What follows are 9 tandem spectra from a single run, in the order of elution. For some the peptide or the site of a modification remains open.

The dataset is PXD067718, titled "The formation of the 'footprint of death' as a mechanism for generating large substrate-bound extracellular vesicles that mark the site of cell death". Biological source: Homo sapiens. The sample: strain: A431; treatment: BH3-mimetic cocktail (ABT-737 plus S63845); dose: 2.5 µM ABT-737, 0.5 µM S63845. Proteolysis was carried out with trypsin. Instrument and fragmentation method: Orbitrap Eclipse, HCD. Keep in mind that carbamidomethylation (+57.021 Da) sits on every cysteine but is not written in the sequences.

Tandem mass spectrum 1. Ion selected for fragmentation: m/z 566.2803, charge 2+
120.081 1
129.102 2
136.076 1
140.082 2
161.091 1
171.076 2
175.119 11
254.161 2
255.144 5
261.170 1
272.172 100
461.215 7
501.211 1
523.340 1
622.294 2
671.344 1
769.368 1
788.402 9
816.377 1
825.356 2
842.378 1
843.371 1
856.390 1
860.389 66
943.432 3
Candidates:
- [Acetyl]-RFDGVQDPR | 0.30
Peak assignments:
y1: 175.119
y2: 272.172
y6: 671.344
b3: 461.215
b7: 860.389
y2-H2O: 254.161
y2-NH3: 255.144
b4-NH3: 501.211
b7-H2O: 842.378
b7-NH3: 843.371
imm. F: 120.081

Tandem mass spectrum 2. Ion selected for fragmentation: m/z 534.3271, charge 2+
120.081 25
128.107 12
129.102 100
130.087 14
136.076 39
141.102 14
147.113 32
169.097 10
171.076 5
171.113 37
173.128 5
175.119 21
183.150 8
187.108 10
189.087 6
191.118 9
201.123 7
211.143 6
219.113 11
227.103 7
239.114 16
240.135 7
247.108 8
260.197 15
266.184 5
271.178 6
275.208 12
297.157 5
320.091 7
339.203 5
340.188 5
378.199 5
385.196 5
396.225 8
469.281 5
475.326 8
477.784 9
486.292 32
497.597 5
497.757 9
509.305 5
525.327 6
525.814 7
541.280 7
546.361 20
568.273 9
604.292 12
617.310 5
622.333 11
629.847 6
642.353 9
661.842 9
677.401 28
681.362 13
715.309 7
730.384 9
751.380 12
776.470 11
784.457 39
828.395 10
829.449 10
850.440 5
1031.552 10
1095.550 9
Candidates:
- [Acetyl]-LKGQIPEIK | 0.75
- LK[Acetyl]GQIPEIK | 0.15
Same sequence; the site is what is uncertain.
Peak assignments (top candidate):
y1: 147.113
y2: 260.197
y4: 486.292
y7: 784.457
b4: 469.281
y1-H2O: 129.102
y1-NH3: 130.087
b2-H2O: 266.184
a1: 128.107
precursor-NH3²⁺: 525.814
int. QIP: 339.203
int. IPE: 340.188
int. GQIP: 396.225

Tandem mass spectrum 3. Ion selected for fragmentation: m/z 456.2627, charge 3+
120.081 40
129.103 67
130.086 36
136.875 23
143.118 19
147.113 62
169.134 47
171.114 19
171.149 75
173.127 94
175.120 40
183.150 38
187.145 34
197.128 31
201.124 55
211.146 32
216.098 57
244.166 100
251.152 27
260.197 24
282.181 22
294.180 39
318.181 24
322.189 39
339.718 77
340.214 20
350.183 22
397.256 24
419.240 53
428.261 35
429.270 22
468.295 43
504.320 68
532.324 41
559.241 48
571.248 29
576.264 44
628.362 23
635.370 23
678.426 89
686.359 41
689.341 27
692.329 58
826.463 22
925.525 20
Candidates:
- [Acetyl]-KFEEIPIAHIK | 0.85
Peak assignments:
y1: 147.113
y2: 260.197
y3: 397.256
y4: 468.295
y6: 678.426
y6²⁺: 339.718
b1: 171.114
b2: 318.181
b4: 576.264
b5: 689.341
y1-H2O: 129.103
y1-NH3: 130.086
b4-NH3: 559.241
a1: 143.118
int. PIA: 282.181
int. IAH: 322.189
int. PIAH: 419.240
int. PIAHI: 532.324
imm. F: 120.081

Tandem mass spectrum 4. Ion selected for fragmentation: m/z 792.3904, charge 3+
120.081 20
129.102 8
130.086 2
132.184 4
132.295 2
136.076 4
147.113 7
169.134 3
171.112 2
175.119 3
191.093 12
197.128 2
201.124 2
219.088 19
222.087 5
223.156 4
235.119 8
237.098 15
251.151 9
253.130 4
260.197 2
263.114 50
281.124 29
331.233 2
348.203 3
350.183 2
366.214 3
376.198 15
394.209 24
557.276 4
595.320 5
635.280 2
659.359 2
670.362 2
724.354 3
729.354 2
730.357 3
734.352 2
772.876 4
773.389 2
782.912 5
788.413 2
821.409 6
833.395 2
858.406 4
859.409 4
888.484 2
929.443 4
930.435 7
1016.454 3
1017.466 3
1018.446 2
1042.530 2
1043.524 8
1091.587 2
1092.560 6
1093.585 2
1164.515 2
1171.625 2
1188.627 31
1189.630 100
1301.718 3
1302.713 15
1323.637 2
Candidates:
- K[Acetyl]YWDVPPPGFEHITPMQYK | 0.35
Peak assignments:
y1: 147.113
y12²⁺: 724.354
y13²⁺: 772.876
y14²⁺: 821.409
b4: 635.280
b5: 734.352
y1-H2O: 129.102
y1-NH3: 130.086
imm. F: 120.081
imm. Y: 136.076

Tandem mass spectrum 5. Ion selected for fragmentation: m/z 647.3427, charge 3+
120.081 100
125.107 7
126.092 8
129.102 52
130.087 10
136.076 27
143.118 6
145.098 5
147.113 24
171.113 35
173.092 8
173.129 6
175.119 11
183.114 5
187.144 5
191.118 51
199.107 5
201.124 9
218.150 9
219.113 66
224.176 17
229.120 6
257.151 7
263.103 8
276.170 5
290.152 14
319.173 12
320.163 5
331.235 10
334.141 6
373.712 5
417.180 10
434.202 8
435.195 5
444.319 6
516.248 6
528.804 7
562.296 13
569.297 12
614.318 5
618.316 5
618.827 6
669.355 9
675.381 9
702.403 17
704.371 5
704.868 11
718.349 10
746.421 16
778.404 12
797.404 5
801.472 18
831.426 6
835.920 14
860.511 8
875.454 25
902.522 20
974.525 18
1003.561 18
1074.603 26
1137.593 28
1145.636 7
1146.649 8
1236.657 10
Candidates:
- [Acetyl]-VKDFATVYVEAIKDSGR | 0.80
- VK[Acetyl]DFATVYVEAIKDSGR | 0.05
Same sequence; the site is what is uncertain.
Peak assignments (top candidate):
y1: 175.119
y3: 319.173
y4: 434.202
y5: 562.296
y6: 675.381
y7: 746.421
y7²⁺: 373.712
y8: 875.454
y9: 974.525
y10: 1137.593
y10²⁺: 569.297
y11: 1236.657
y11²⁺: 618.827
y12²⁺: 669.355
y13²⁺: 704.868
y14²⁺: 778.404
y15²⁺: 835.920
b6: 704.371
y4-NH3: 417.180
int. FAT: 320.163
int. DFA: 334.141
imm. F: 120.081
imm. Y: 136.076

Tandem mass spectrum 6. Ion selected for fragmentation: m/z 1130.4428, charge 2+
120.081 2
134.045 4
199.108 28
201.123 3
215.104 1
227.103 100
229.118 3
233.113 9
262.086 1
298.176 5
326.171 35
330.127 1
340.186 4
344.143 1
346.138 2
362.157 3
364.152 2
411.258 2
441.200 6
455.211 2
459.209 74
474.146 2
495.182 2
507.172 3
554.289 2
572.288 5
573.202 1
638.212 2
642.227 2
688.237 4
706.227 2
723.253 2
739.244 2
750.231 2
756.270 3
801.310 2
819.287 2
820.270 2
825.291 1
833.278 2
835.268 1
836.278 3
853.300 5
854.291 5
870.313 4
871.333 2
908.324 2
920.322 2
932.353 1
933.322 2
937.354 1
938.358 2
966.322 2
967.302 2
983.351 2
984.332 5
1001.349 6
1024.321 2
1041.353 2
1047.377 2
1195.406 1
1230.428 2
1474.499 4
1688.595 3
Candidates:
- FSEMM[Oxidation]NNMGGDEDVDLPEVD | 0.80
- FSEM[Oxidation]MNNMGGDEDVDLPEVD | 0.20
Same sequence; the site is what is uncertain.
Peak assignments (top candidate):
y1: 134.045
y2: 233.113
y3: 362.157
y4: 459.209
y5: 572.288
b3: 364.152
b4: 495.182
b5: 642.227
b6: 756.270
b7: 870.313
b8: 1001.349
b11: 1230.428
b13: 1474.499
b15: 1688.595
y2-H2O: 215.104
y3-H2O: 344.143
y4-H2O: 441.200
y5-H2O: 554.289
b3-H2O: 346.138
b6-NH3: 739.244
b7-NH3: 853.300
b8-CH4SO: 937.354
b8-H2O: 983.351
b8-NH3: 984.332
b9-NH3: 1041.353
int. DLP: 326.171
int. DVD: 330.127
int. LPE: 340.186
int. DLPE: 455.211
int. MM[Oxidation]NN: 507.172
imm. F: 120.081

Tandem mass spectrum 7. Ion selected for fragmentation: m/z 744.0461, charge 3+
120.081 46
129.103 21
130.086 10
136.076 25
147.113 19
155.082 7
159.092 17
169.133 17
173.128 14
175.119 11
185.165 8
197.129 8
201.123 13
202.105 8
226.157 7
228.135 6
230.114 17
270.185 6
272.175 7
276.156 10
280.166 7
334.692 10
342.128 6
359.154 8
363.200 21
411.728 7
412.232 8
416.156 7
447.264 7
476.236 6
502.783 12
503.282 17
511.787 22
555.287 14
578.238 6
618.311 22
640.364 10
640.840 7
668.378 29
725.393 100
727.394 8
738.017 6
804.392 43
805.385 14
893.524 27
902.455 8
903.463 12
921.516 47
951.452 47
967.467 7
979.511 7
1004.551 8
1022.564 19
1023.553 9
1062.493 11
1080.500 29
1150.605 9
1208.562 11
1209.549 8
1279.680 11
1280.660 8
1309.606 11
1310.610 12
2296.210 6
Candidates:
- [Acetyl]-VREQLGPVTQEFWDNLEK | 0.70
Peak assignments:
y1: 147.113
y2: 276.156
y4: 503.282
y5: 618.311
y6: 804.392
y7: 951.452
y7²⁺: 476.236
y8: 1080.500
y9: 1208.562
y10: 1309.606
y15²⁺: 902.455
b4: 555.287
b5: 668.378
b5²⁺: 334.692
b6: 725.393
b6²⁺: 363.200
b7²⁺: 411.728
b8: 921.516
b9: 1022.564
b9²⁺: 511.787
b11: 1279.680
y1-H2O: 129.103
y1-NH3: 130.086
y8-H2O: 1062.493
b9-H2O: 1004.551
b9-H2O²⁺: 502.783
a8: 893.524
int. GP: 155.082
int. PV-CO: 169.133
int. VT-CO: 173.128
int. PV: 197.129
int. VT: 201.123
int. NL: 228.135
int. TQ: 230.114
int. TQE: 359.154
int. WDN: 416.156
imm. F: 120.081
imm. W: 159.092
y10 isotope: 1310.610

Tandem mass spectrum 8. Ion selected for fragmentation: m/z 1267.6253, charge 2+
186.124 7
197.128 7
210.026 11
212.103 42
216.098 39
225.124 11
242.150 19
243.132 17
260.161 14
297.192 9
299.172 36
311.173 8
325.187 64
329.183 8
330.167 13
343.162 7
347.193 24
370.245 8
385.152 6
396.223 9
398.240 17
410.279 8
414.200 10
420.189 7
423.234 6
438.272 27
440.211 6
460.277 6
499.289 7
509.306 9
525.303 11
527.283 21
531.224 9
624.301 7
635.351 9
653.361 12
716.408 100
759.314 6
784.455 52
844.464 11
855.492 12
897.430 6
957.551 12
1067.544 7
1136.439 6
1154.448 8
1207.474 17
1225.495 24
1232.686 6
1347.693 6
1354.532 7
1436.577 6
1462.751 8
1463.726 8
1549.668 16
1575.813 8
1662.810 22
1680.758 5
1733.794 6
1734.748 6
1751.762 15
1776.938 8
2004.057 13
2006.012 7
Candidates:
- [Acetyl]-LSCQPMLSLDDFQLQPPVTFR | 0.80
Peak assignments:
y3: 423.234
y6: 716.408
y7: 844.464
y8: 957.551
y10: 1232.686
y11: 1347.693
y12: 1462.751
y13: 1575.813
y17: 2004.057
b2: 243.132
b4: 531.224
b6: 759.314
b2-H2O: 225.124
b3-H2O: 385.152

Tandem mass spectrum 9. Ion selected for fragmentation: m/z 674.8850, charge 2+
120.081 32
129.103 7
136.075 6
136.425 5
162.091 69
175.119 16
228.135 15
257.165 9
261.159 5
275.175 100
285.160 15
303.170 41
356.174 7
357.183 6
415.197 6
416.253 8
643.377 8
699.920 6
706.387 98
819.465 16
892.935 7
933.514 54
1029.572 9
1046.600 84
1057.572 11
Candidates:
- [Acetyl]-FILNLPTFSVR | 0.70
Peak assignments:
y1: 175.119
y6: 706.387
y7: 819.465
y8: 933.514
y9: 1046.600
b2: 303.170
b3: 416.253
b5: 643.377
y9-NH3: 1029.572
b2-H2O: 285.160
b9-H2O: 1057.572
a1: 162.091
a2: 275.175
int. LN: 228.135
imm. F: 120.081